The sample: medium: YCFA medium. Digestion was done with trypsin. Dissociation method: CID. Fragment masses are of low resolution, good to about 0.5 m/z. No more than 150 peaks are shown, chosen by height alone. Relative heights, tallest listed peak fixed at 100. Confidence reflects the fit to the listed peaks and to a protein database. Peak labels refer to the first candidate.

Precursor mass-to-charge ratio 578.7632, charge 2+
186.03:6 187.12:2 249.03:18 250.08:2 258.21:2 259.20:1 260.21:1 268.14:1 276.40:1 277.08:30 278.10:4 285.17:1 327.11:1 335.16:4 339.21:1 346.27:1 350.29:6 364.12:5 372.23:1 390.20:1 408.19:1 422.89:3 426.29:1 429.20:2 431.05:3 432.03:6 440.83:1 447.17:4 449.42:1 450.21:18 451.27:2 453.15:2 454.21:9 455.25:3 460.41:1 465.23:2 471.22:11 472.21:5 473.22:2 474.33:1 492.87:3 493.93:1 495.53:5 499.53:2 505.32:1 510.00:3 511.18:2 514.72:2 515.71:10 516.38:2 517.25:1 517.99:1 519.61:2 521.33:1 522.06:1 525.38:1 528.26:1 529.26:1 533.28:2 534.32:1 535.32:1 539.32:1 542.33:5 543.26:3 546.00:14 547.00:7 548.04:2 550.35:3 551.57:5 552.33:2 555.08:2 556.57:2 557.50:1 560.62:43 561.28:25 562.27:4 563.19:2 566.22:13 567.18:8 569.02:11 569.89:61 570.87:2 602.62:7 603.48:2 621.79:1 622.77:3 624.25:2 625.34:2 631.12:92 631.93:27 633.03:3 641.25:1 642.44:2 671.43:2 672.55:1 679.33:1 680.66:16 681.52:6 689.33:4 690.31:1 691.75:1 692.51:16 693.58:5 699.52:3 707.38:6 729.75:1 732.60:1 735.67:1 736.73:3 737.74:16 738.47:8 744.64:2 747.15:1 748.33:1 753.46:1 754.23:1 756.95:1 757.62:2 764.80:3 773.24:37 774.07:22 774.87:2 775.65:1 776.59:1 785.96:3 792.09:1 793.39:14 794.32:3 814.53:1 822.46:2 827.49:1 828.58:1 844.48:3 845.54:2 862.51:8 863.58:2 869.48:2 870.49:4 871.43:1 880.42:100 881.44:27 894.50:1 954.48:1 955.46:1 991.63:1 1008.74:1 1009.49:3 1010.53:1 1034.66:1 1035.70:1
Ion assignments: 335.16 y(3), 450.21 y(4), 692.51 y(6), 793.39 y(7), 880.42 y(8), 1009.49 y(9), 277.08 b(2), 364.12 b(3), 465.23 b(4), 707.38 b(6), 561.28 y(5)-18, 447.17 b(4)-18, 689.33 b(6)-18, 249.03 a(2), 569.89 precursor-18^2, 451.27 y(4)+i, 690.31 b(6)-18+i, 693.58 y(6)+i, 881.44 y(8)+i, 1010.53 y(9)+i
Rank 1: FESTLEN(+0.98)GMK
Confidence: 0.99
Mods: deamidation on N7 | Molecular formula: C49H77N11O19S | Precursor error: +0.0 ppm | Cleavages seen: 6 of 9 | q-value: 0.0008 | Order not fixed by the main ion series: L5-E6, G8-K10